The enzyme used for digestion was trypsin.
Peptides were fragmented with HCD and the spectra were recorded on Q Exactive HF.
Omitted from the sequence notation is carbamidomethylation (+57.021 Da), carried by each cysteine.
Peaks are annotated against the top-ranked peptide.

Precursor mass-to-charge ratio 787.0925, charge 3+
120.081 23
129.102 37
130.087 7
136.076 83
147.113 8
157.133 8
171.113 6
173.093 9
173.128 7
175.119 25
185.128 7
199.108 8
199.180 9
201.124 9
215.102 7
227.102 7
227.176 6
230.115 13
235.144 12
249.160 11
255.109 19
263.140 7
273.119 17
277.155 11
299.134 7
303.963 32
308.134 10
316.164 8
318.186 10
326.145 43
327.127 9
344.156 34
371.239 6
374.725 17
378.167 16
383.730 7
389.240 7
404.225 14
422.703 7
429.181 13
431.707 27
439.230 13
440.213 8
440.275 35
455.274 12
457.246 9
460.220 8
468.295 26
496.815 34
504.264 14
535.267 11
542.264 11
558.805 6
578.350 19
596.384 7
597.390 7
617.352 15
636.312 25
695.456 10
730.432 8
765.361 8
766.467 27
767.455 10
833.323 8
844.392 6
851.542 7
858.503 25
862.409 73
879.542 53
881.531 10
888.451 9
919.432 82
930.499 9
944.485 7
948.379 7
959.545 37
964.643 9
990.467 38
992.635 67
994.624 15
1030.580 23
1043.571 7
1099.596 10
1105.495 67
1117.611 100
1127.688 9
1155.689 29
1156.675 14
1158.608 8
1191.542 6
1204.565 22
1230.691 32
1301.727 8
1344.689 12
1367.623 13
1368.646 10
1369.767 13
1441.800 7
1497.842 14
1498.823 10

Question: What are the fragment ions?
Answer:
175.12  y1
404.23  y3
535.27  y4
636.31  y5
765.36  y6
862.41  y7
431.71  y7^2
919.43  y8
460.22  y8^2
990.47  y9
1105.50  y10
1204.57  y11
1367.62  y12
455.27  b4
383.73  b7^2
879.54  b8
440.28  b8^2
992.64  b9
496.82  b9^2
1155.69  b10
578.35  b10^2
1497.84  b14
844.39  y7-H2O
422.70  y7-H2O^2
944.49  y17-NH3^2
318.19  b6-H2O^2
374.73  b7-H2O^2
851.54  a8
1127.69  a10
171.11  internal-IG
199.11  internal-PT
199.18  internal-LL-CO
215.10  internal-VD
227.10  internal-PE
227.18  internal-LL
230.12  internal-TQ
235.14  internal-YV-CO
249.16  internal-LY-CO
263.14  internal-YV
277.16  internal-LY
378.17  internal-YVD
136.08  imm. Y

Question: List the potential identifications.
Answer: RIGQPTLLLYVDAGPETMTQR (very strong)

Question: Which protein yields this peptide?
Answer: Adenylate kinase isoenzyme 1 (AK1, P00568), residues 108 to 128.